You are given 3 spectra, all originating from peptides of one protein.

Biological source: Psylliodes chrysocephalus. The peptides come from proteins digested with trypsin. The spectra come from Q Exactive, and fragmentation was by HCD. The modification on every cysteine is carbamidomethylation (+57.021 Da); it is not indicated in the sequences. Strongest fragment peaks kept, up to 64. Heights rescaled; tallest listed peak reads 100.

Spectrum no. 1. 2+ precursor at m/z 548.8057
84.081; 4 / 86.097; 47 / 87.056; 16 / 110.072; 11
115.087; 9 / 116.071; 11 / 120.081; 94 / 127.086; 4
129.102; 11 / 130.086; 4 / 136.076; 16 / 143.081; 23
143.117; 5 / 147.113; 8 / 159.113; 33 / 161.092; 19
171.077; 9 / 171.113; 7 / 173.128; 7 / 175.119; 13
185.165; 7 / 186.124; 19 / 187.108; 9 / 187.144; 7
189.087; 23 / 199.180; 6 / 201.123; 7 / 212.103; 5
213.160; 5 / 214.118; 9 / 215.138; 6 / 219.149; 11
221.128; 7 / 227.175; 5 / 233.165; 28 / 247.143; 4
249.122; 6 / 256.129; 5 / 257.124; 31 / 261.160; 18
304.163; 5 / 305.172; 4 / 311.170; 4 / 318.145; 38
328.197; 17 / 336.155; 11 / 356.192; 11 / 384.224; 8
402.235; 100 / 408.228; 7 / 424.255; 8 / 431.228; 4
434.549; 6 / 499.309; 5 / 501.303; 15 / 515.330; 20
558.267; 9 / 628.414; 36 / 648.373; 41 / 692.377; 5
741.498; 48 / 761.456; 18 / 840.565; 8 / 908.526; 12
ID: STFLFVPGTK
Posterior probability: 0.99
Marked peaks: 84.081 [K-NH3 immonium], 86.097 [L/I immonium], 120.081 [F immonium], 129.102 [y1-H2O], 130.086 [y1-NH3], 147.113 [y1], 161.092 [a2], 171.077 [b2-H2O], 189.087 [b2], 219.149 [int(FV-CO)], 221.128 [int(TF-CO)], 233.165 [int(FL-CO)], 247.143 [int(FV)], 249.122 [int(TF)], 256.129 [int(PGT)], 261.160 [int(FL)], 318.145 [b3-H2O], 336.155 [b3], 384.224 [y4-H2O], 402.235 [y4], 408.228 [int(FLF)], 431.228 [b4-H2O], 501.303 [y5], 648.373 [y6], 761.456 [y7], 908.526 [y8]
Probably mixed in: AANVLLINIR [z=2] - 143.081 [b2], 175.119 [y1], 257.124 [b3], 356.192 [b4], 515.330 [y4], 628.414 [y5], 741.498 [y6], 840.565 [y7]

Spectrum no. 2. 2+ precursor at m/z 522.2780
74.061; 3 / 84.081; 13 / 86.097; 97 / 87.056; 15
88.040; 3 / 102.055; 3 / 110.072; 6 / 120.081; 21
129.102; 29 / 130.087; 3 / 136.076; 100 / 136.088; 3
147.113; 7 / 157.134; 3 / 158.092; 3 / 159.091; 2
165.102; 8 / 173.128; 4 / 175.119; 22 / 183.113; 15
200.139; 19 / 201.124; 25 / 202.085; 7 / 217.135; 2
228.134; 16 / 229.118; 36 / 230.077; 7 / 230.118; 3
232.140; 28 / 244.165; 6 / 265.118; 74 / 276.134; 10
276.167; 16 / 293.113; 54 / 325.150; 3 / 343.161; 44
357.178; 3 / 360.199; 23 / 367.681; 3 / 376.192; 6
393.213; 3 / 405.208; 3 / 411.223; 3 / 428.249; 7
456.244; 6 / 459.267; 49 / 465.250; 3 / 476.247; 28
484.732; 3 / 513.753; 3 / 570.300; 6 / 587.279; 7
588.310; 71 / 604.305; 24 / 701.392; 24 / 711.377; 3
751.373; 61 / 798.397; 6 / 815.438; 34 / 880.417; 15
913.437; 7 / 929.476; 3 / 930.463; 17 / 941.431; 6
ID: LDNLEVQGR
Posterior probability: 0.99
Marked peaks: 86.097 [L/I immonium], 87.056 [N immonium], 88.040 [D immonium], 102.055 [E immonium], 158.092 [y1-NH3], 175.119 [y1], 200.139 [int(NL-CO)], 201.124 [a2], 228.134 [int(NL)], 229.118 [b2], 230.077 [int(DN)], 232.140 [y2], 325.150 [b3-H2O], 343.161 [b3], 357.178 [int(NLE)], 360.199 [y3], 428.249 [a4], 456.244 [b4], 459.267 [y4], 570.300 [y5-H2O], 588.310 [y5], 701.392 [y6], 815.438 [y7], 913.437 [y8-NH3], 930.463 [y8]

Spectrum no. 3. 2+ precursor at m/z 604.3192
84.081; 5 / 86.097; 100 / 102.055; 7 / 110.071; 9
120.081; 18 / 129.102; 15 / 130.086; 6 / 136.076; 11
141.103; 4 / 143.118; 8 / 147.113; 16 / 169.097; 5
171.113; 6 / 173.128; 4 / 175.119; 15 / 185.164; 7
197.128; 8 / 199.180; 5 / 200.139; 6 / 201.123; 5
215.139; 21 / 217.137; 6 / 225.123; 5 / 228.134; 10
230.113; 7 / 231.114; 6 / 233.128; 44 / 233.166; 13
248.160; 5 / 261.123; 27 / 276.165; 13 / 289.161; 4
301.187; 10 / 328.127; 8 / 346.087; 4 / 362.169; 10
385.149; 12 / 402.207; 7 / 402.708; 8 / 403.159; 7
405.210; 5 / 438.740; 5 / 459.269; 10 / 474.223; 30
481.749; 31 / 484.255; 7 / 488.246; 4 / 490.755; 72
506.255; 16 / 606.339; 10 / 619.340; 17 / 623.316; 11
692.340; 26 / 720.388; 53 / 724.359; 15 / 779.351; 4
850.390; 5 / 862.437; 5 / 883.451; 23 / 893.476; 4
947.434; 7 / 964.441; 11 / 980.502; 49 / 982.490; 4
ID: GGIPYTITETR
Posterior probability: 0.99
Marked peaks: 86.097 [L/I immonium], 102.055 [E immonium], 136.076 [Y immonium], 143.118 [int(GI-CO)], 171.113 [int(GI)], 175.119 [y1], 197.128 [int(TI-H2O)], 200.139 [a3], 215.139 [int(TI)], 228.134 [b3], 233.128 [int(PY-CO)], 261.123 [int(PY)], 276.165 [y2], 362.169 [int(PYT)], 405.210 [y3], 481.749 [y8-H2O^2], 488.246 [b5], 490.755 [y8^2], 506.255 [y4], 619.340 [y5], 720.388 [y6], 883.451 [y7], 980.502 [y8]

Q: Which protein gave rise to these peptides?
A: Protein mesh (PSYICH_LOCUS6866, A0A9P0CWR4).

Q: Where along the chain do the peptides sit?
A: GGIPYTITETR (14-24), LDNLEVQGR (732-740), STFLFVPGTK (1013-1022).

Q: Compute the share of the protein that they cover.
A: 30 of 1251 residues (2%).